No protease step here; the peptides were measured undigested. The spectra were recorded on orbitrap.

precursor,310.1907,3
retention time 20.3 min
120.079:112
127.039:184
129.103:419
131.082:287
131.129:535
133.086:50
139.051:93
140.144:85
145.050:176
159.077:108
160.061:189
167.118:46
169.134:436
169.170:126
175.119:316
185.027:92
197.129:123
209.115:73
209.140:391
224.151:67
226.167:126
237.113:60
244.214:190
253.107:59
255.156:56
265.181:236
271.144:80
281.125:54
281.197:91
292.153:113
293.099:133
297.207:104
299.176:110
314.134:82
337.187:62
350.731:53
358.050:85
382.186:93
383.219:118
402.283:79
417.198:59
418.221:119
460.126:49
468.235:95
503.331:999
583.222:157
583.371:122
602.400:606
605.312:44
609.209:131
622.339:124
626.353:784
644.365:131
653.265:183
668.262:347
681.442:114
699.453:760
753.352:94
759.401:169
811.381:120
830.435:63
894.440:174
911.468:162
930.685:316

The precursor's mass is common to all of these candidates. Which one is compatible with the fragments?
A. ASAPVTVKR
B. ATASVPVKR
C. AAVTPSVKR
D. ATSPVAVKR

Choice A, ASAPVTVKR. Count the b and y ions that match: 7 for A, 3 for B, 3 for C and 3 for D.

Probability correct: 99%
Identified fragments: 131.082: a2; 159.077: b2; 175.119: y1; 402.283: y3; 503.331: y4; 602.400: y5; 626.353: b7; 681.442: y6-H2O; 699.453: y6